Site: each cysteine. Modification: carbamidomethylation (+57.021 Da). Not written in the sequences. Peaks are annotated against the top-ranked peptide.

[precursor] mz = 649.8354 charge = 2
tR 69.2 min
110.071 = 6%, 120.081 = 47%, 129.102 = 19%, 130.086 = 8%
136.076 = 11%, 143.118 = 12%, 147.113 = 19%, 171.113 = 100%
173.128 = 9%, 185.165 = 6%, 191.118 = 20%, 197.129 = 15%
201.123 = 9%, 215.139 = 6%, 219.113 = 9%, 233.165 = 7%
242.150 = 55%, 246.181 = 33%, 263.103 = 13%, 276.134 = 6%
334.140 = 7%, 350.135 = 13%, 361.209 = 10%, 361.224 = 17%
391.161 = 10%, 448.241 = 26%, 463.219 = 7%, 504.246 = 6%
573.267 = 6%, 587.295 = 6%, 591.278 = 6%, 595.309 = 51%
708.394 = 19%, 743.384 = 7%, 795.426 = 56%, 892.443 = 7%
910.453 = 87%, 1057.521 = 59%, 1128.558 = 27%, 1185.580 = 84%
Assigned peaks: immonium F at 120.081, y1-H2O at 129.102, y1-NH3 at 130.086, a2 at 143.118, y1 at 147.113, b2 at 171.113, internal SI-CO at 173.128, internal AF-CO at 191.118, internal SI at 201.123, internal AF at 219.113, b3 at 242.150, y2 at 246.181, internal FD at 263.103, internal GAF at 276.134, internal AFD at 334.140, internal FDS at 350.135, y3 at 361.209, internal GAFD at 391.161, y4 at 448.241, internal FDSI at 463.219, b5 at 504.246, b6-H2O at 573.267, b6 at 591.278, y5 at 595.309, y6 at 708.394, y7 at 795.426, y8-H2O at 892.443, y8 at 910.453, y9 at 1057.521, y10 at 1128.558, y11 at 1185.580
Candidate peptides: {"IGAFDSIFSDVK": "secure, 99%"}
Chemical formula: C60H91N13O19 | Calculated monoisotopic mass: 1297.6554 Da | Precursor error: +0.6 ppm | Matched intensity: 91% | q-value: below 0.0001 | Protein match: Citrate lyase subunit beta (citE, A0AA86ANL9) | Position in protein: 189-200 | Taxon: Sulfurospirillum multivorans | Order not shown by the fragments: none

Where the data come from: Organisms in this study: Sulfurospirillum multivorans and Sulfurospirillum cavolei NBRC 109482. Recorded for this sample: material: cells; extract: crude extract, short SDS gel cleanup. The digest was prepared with trypsin. Fragmentation was carried out by HCD, with Orbitrap Fusion as the instrument.